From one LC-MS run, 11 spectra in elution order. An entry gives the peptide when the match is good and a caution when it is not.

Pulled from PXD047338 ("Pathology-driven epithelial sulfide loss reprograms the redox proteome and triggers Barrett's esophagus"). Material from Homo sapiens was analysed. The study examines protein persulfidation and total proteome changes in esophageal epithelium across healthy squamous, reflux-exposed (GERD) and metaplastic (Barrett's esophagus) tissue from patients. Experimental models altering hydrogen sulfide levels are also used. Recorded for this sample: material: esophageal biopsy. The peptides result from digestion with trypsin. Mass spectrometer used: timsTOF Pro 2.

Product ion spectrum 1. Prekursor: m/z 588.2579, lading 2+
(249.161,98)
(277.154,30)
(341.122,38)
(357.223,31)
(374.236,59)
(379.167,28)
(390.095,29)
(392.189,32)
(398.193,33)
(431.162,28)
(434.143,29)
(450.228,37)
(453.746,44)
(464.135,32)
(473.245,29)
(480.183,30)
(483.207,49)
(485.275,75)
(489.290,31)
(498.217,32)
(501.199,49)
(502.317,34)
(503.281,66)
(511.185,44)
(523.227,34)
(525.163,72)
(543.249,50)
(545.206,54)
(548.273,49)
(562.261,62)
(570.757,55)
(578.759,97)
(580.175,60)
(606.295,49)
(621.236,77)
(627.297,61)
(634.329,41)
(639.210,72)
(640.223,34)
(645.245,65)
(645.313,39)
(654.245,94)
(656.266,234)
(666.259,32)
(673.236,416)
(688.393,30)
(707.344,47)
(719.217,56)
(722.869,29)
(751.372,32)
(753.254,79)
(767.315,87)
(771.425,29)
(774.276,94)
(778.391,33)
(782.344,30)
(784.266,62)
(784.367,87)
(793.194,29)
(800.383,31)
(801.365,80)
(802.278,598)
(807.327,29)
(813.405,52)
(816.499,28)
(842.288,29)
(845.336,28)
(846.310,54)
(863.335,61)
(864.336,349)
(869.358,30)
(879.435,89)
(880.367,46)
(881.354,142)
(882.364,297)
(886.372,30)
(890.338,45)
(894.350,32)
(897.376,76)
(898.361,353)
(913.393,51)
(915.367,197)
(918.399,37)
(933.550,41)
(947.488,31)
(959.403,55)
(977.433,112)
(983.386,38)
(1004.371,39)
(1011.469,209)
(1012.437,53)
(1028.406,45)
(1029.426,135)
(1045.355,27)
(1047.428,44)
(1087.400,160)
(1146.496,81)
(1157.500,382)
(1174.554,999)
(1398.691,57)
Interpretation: YIDQEELNK plus an aluminium ion in place of three protons (+23.958 Da), site not determined
Confidence: 90%
Lower-ranked matches: none
Peak annotations:
a_2+	249.161
b_2+	277.154
y_3+	374.236
b_3+	392.189
y_4-H2O+	485.275
y_8-NH3++	498.217
y_4+	503.281
a_5+	645.245
b_5+	673.236
y_6-NH3+	767.315
b_6-H2O+	784.266
b_6+	802.278
y_7-H2O+	881.354
b_7+	915.367
y_8+	1012.437
b_8+	1029.426

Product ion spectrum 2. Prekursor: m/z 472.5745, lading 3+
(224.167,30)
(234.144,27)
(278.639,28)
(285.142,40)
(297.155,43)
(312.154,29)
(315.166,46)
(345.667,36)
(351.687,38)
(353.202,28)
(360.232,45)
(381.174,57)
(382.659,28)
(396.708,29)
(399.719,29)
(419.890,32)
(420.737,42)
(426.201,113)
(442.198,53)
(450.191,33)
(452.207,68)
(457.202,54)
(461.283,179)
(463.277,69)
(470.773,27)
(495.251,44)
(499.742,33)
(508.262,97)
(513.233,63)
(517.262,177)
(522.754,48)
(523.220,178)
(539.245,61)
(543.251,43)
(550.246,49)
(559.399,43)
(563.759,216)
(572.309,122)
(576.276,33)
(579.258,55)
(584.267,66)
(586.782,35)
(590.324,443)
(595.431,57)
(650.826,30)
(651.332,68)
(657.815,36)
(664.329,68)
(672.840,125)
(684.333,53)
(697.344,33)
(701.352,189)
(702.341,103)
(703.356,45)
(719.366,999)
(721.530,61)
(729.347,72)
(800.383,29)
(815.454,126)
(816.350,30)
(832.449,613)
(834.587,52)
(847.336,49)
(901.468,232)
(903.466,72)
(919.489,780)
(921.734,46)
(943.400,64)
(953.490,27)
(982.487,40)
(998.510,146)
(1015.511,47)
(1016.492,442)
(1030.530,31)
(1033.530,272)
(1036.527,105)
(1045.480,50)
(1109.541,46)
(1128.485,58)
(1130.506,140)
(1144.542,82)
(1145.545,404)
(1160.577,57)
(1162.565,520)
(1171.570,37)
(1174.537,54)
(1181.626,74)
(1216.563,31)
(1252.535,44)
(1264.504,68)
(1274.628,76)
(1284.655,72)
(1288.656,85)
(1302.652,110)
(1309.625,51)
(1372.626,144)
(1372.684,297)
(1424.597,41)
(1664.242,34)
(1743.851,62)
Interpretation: AS[-18.0106]LENSLEETKGR
Confidence: 80%
Lower-ranked matches: ASLE[-18.0106]NSLEETKGR, probability 5%
Peak annotations for the leading candidate:
int NSL-H2O	297.155
int S[-18.0106]LE	312.154
int NSL	315.166
y_3+	360.232
y_4+	461.283
y_9-H2O++	508.262
y_9++	517.262
y_5-H2O+	572.309
b_6+	584.267
y_5+	590.324
y_12-NH3++	664.329
y_12++	672.840
b_7+	697.344
y_6-H2O+	701.352
y_6-NH3+	702.341
y_6+	719.366
y_7+	832.449
y_8-H2O+	901.468
y_8+	919.489
y_9-H2O+	1015.511
y_9-NH3+	1016.492
y_9+	1033.530
y_10-H2O+	1144.542
y_10-NH3+	1145.545
y_10+	1162.565

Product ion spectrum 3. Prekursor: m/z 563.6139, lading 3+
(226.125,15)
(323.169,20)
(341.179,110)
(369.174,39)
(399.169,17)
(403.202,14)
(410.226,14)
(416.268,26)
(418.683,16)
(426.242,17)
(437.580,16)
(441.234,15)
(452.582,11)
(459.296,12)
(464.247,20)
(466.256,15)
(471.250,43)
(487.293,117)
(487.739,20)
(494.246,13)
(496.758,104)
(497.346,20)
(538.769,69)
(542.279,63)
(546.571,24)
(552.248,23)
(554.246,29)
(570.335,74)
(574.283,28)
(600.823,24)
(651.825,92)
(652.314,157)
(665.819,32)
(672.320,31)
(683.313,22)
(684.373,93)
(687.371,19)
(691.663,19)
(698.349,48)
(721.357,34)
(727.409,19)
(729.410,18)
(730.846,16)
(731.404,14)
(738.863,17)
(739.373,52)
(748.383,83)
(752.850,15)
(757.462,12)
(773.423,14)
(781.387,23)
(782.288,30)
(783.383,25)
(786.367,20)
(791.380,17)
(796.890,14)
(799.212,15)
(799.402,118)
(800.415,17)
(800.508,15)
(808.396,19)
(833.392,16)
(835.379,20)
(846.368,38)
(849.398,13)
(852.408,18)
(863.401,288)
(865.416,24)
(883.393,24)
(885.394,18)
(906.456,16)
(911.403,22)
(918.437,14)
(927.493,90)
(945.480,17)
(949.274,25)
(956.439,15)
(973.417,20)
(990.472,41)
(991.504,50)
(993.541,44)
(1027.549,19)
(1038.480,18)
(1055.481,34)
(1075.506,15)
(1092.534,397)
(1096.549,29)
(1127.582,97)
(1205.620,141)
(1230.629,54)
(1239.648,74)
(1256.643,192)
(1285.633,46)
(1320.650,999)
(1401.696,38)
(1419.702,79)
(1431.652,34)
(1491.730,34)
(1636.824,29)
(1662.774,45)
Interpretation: [-18.0106]-ETGVDLTKDNM[+15.9949]ALQR
Confidence: 65%
Lower-ranked matches: none
Peak annotations:
a_4+	341.179
b_4+	369.174
y_3+	416.268
y_4+	487.293
y_8-NH3++	487.739
parent-CH4SO+++	542.279
y_5-CH4SO+	570.335
y_11-H2O++	651.825
y_11-NH3++	652.314
y_6-CH4SO+	684.373
b_7+	698.349
y_13++	738.863
y_6+	748.383
y_7-CH4SO+	799.402
y_7-NH3+	846.368
y_7+	863.401
y_8-CH4SO+	927.493
y_8+	991.504
b_10-NH3+	1038.480
b_10+	1055.481
y_9-NH3+	1075.506
y_9+	1092.534
y_10+	1205.620
y_11-CH4SO+	1256.643
y_11+	1320.650
y_12-H2O+	1401.696
y_12+	1419.702

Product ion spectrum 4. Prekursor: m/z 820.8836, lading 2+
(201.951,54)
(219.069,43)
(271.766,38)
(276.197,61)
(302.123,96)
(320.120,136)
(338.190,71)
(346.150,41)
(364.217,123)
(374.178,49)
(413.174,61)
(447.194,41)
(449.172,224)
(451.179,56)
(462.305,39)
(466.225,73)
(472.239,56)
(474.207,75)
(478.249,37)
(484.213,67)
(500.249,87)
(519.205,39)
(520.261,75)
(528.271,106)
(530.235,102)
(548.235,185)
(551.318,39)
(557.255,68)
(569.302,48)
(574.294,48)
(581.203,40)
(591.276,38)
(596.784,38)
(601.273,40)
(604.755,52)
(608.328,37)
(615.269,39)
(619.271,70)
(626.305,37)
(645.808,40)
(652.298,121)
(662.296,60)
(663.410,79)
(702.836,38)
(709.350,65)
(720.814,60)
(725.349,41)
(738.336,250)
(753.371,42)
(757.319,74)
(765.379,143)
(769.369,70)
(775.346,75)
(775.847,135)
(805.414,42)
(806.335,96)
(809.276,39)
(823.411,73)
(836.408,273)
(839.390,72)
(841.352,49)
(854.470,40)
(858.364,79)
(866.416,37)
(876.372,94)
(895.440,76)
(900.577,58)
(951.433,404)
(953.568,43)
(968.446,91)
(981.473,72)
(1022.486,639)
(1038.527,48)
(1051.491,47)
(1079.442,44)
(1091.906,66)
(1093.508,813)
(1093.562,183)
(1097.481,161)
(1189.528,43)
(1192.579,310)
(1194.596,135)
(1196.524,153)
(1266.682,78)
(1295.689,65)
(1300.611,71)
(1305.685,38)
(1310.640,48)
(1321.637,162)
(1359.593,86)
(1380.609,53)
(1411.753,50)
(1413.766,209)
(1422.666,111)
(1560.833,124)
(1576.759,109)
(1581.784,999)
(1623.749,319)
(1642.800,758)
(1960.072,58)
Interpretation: M[+15.9949]ATEVAADALGEEW[+3.9949]K
Confidence: 85%
Lower-ranked matches: none
Molecular formula: C69H109N17O27S
From protein: Small ribosomal subunit protein eS6 (RPS6, P62753)
Peak annotations:
b_3+	320.120
b_4+	449.172
y_3+	466.225
b_5-H2O+	530.235
b_5+	548.235
a_6+	591.276
y_11++	596.784
b_6-H2O+	601.273
b_6+	619.271
y_5+	652.298
y_13-H2O++	702.836
y_14-H2O++	738.336
y_6+	765.379
y_7+	836.408
b_9-H2O+	858.364
b_9+	876.372
y_8+	951.433
y_9+	1022.486
y_10+	1093.508
y_11+	1192.579
y_12+	1321.637
y_13+	1422.666

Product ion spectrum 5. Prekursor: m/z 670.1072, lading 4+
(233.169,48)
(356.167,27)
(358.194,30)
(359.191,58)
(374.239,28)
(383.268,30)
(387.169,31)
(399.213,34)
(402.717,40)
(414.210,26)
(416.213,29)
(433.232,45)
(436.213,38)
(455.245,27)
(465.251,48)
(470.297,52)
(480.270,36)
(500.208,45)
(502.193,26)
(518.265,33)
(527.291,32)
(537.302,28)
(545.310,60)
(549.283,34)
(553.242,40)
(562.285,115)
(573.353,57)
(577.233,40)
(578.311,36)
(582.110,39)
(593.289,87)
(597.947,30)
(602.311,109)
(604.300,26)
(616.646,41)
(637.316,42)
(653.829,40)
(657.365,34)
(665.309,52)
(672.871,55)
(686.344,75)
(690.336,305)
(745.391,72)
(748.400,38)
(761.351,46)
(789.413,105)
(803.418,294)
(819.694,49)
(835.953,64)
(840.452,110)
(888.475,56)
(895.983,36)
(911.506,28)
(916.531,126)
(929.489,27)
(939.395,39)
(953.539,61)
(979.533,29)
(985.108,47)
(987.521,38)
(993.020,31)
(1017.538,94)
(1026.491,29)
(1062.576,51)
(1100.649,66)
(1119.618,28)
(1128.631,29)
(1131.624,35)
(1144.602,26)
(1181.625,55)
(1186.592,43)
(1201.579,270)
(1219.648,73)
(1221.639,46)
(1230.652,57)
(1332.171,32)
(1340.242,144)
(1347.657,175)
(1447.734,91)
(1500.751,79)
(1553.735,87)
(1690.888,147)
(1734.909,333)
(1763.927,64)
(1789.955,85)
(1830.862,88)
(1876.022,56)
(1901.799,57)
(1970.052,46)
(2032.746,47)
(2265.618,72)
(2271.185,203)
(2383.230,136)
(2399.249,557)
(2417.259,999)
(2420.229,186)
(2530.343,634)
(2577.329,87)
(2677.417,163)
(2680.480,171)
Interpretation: FLEQQNKVLETKW[+15.9949]TLLQEQGTK
Confidence: 65%
Lower-ranked matches: none
Peak annotations:
a_2+	233.169
int ETK	359.191
y_4-NH3+	416.213
y_4+	433.232
b_7-NH3++	436.213
int KVLE	470.297
int EQQN	500.208
b_4+	518.265
y_5+	562.285
y_6+	690.336
y_13++	789.413
y_7+	803.418
b_7+	888.475
b_15-NH3++	929.489
b_8+	987.521
y_9+	1017.538
y_19++	1144.602
y_10+	1219.648
y_14+	1690.888
y_15+	1789.955
b_16-H2O+	1970.052
y_19-NH3+	2271.185
y_20-H2O+	2399.249
y_20+	2417.259
y_21+	2530.343
parent+	2677.417

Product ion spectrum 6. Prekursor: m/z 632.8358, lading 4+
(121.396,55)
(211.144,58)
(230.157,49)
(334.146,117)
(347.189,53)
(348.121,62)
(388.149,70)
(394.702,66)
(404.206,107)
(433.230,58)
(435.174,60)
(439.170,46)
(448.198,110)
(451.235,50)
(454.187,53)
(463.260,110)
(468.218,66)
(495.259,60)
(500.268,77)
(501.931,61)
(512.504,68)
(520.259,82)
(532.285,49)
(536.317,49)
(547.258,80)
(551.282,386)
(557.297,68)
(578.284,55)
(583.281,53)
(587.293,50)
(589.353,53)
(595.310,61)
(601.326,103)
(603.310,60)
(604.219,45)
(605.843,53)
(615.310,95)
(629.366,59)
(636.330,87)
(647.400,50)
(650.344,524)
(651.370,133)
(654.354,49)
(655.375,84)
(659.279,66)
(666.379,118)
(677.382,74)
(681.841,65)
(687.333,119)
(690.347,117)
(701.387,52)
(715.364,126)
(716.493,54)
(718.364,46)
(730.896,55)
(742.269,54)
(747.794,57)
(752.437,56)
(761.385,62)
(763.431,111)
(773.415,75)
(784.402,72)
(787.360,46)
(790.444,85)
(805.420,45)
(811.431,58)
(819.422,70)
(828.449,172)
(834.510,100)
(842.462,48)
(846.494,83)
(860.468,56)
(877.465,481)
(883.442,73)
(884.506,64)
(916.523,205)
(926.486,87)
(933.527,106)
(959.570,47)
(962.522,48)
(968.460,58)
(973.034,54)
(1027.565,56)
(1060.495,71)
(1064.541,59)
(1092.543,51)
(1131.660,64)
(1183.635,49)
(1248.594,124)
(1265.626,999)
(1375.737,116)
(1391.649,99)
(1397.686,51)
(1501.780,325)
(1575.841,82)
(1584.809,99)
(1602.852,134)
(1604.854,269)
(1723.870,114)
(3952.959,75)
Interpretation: VITKPDVYKSPASDTYIVFGEAK
Confidence: 90%
Lower-ranked matches: none
Molecular formula: C117H182N26O36
From protein: Nascent polypeptide-associated complex subunit alpha (NACA, Q13765)
Cleavage: one end was not made by the enzyme
Peak annotations:
y_3+	347.189
y_4+	404.206
y_5+	551.282
int PDVYK	603.310
b_11-H2O++	605.843
y_11++	615.310
y_6+	650.344
y_13-H2O++	690.347
y_7+	763.431
b_16++	883.442
b_8+	916.523
y_8+	926.486
y_9+	1027.565
b_10+	1131.660
y_13+	1397.686
b_14+	1501.780
b_15-H2O+	1584.809
b_15+	1602.852

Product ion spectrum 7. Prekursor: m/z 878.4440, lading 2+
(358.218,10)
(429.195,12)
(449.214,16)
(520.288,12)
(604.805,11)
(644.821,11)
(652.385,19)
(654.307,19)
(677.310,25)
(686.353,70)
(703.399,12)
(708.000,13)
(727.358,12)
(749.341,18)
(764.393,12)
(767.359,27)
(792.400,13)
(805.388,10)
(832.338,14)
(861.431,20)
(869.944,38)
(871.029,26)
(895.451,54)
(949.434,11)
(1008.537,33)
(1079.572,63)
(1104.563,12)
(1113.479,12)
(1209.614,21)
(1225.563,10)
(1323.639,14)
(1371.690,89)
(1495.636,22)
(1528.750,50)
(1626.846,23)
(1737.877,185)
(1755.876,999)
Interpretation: EVGVYEALKDDSW[+3.9949]LK
Confidence: 85%
Lower-ranked matches: none
Molecular formula: C79H122N18O27
From protein: Malate dehydrogenase, cytoplasmic (MDH1, P40925)
Peak annotations:
y_10++	604.805
b_6+	677.310
y_11++	686.353
y_12-NH3++	727.358
y_6-H2O+	749.341
y_13++	764.393
y_6+	767.359
b_14++	805.388
b_8+	861.431
parent-NH3++	869.944
y_7+	895.451
y_8+	1008.537
y_9+	1079.572
b_10+	1104.563
y_11+	1371.690
y_14+	1626.846
parent+	1755.876

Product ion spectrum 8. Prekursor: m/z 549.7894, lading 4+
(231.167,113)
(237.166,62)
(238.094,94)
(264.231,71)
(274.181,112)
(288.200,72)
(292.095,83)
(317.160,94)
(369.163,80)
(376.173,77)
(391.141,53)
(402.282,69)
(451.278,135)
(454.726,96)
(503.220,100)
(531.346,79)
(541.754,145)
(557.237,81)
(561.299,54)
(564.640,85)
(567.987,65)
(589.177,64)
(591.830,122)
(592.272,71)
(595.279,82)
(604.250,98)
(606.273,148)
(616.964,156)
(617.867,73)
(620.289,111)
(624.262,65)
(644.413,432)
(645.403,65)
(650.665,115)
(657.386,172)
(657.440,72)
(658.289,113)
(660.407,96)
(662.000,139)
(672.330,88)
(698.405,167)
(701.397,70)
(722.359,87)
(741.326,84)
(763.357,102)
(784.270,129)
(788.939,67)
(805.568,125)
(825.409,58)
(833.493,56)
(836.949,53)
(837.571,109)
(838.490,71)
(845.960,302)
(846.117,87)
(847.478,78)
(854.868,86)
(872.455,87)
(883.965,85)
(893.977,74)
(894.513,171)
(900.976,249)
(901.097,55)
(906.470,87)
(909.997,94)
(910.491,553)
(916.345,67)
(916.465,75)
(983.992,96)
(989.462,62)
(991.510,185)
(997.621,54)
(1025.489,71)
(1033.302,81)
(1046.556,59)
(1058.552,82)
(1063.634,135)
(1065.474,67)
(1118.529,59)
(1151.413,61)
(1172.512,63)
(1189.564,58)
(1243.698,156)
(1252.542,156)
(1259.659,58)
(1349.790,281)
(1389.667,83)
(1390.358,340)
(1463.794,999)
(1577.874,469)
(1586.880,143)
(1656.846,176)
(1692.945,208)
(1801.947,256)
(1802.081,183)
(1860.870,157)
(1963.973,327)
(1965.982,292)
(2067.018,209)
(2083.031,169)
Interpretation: ITM[+31.9898]QNLNDRLASYLEKVR
Confidence: 90%
Lower-ranked matches: none
Molecular formula: C93H158N28O31S
From protein: Keratin, type I cytoskeletal 13 (KRT13, P13646)
Peak annotations:
y_3+	402.282
y_10++	617.867
y_5+	644.413
y_13++	788.939
y_14-H2O++	836.949
y_14++	845.960
y_7+	894.513
y_15-H2O++	900.976
y_15++	909.997
y_16++	991.510
b_9+	1118.529
b_12+	1389.667
y_12+	1463.794
y_15-NH3+	1801.947
y_16-H2O+	1963.973
y_17+	2083.031

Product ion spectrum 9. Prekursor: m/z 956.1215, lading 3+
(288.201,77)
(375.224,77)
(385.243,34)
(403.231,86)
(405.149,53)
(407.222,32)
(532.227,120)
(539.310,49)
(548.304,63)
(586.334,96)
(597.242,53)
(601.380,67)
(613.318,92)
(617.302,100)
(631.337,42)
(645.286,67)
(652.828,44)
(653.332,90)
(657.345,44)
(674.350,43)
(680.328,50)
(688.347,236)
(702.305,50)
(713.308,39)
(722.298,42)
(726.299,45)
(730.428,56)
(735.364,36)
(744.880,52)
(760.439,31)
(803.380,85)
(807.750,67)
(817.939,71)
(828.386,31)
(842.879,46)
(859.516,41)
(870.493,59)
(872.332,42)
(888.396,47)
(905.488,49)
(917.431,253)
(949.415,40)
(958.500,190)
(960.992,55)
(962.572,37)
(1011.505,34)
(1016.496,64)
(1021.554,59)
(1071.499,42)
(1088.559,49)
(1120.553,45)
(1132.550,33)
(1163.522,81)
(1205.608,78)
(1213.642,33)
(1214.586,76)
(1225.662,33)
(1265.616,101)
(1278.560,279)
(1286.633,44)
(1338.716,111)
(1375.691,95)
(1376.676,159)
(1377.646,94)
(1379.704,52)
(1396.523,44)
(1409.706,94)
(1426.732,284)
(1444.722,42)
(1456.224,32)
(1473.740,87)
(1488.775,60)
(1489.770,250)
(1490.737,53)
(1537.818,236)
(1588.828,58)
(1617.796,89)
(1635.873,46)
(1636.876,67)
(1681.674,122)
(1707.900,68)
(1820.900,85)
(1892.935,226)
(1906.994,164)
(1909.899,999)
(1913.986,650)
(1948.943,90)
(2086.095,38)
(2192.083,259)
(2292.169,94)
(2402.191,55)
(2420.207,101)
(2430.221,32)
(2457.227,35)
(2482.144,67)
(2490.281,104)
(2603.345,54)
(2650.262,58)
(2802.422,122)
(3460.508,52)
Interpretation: TLGLYGKDQQEAALVDM[+15.9949]VNDGVEDLR as its M+1 isotope
Confidence: 90%
Lower-ranked matches: none
Molecular formula: C121H197N33O45S
From protein: Glutathione S-transferase P (GSTP1, P09211)
Peak annotations:
y_2+	288.201
b_4+	385.243
y_3+	403.231
b_5+	548.304
b_11++	617.302
y_5+	631.337
b_12++	652.828
b_12++ 13C	653.332
b_13++	688.347
b_14++	744.880
y_7+	803.380
y_8+	917.431
b_9-H2O+	958.500
y_9+	1016.496
y_10+	1163.522
y_11+	1278.560
b_12-H2O+	1286.633
b_13+	1375.691
y_12+	1377.646
b_14+	1488.775
b_14+ 13C	1489.770
y_13+	1490.737
b_18+	1948.943

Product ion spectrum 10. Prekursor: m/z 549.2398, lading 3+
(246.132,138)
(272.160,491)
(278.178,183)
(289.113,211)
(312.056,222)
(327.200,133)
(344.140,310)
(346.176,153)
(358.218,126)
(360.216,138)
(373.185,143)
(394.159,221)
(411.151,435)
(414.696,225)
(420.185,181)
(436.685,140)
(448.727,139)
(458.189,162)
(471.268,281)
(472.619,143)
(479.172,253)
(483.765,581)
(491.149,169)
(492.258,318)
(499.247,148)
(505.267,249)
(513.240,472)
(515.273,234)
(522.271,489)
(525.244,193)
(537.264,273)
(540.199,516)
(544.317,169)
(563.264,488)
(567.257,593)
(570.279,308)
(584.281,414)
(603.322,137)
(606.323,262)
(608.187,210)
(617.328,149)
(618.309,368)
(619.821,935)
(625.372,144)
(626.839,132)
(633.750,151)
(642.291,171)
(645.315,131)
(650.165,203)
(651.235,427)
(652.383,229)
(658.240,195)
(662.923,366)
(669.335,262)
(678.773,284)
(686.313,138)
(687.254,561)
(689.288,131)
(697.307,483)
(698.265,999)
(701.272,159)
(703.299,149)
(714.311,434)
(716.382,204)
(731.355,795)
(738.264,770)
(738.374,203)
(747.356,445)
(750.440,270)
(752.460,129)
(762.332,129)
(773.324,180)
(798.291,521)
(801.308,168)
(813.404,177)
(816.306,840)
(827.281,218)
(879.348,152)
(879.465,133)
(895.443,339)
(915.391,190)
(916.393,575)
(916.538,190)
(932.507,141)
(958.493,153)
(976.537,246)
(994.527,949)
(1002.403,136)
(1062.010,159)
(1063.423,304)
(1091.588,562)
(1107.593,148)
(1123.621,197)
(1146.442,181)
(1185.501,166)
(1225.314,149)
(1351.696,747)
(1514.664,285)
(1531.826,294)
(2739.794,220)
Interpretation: NPPGFAFVEFEDPR and an aluminium ion in place of three protons (+23.958 Da), position not fixed by the fragments
Confidence: 90%
Lower-ranked matches: none
Peak annotations:
y_5++	344.140
int PGFA	373.185
y_3+	411.151
y_7++	458.189
b_5+	513.240
y_4+	540.199
y_9++	567.257
b_6+	584.281
y_5+	687.254
b_7-NH3+	714.311
b_7+	731.355
y_6-H2O+	798.291
b_8-NH3+	813.404
y_6+	816.306
y_7+	915.391
y_13-NH3+	1514.664

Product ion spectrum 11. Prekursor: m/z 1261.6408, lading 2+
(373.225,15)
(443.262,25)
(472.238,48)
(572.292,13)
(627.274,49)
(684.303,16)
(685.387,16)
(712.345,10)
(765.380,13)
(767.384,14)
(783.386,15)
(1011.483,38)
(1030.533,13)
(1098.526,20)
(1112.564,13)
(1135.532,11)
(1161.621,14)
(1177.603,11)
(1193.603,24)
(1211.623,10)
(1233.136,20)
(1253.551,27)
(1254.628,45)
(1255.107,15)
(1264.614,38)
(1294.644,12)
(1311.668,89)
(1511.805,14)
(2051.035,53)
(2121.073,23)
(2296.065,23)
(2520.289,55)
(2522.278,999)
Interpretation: AEVTAPDVEVSLPSVEVDVE[+14.0157]APGAK
Confidence: 30%
Lower-ranked matches: none
Peak annotations:
y_5+	443.262
b_5+	472.238
y_7+	685.387
b_8-H2O+	765.380
b_8+	783.386
b_10+	1011.483
b_11+	1098.526
y_23++	1161.621
b_12-H2O+	1193.603
b_12+	1211.623
y_13-NH3+	1294.644
y_13+	1311.668
y_15+	1511.805
y_20+	2051.035
parent+	2522.278